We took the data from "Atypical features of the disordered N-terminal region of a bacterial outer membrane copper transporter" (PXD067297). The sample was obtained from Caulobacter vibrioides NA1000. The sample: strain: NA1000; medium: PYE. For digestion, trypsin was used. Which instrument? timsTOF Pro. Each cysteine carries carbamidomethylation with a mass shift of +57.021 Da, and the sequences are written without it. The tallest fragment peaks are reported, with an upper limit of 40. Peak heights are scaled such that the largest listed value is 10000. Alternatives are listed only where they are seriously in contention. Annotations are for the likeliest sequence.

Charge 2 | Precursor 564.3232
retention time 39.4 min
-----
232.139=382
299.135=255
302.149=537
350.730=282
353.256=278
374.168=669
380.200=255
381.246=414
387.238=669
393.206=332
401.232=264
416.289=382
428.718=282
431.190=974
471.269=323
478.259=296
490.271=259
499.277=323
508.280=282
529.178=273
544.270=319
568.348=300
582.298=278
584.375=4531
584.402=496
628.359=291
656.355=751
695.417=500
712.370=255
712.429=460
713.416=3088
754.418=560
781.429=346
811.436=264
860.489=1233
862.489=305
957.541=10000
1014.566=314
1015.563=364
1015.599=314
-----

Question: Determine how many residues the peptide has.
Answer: A total of 11 residues.

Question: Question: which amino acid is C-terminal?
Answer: Lysine, symbol K.

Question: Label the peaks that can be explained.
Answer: 416.29 -> y4; 584.38 -> y6; 713.42 -> y7; 860.49 -> y8; 957.54 -> y9; 1014.57 -> y10; 544.27 -> b5; 712.37 -> b7; 695.42 -> y7-H2O; 499.28 -> y10-NH3++; 302.15 -> int. GPF; 431.19 -> int. GPFE; 1015.56 -> y10 13C

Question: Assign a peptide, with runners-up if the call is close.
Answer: LGPFEPALVGK
Chance of being right: 0.99

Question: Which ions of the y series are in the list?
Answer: y4, y6, y7, y8, y9 and y10.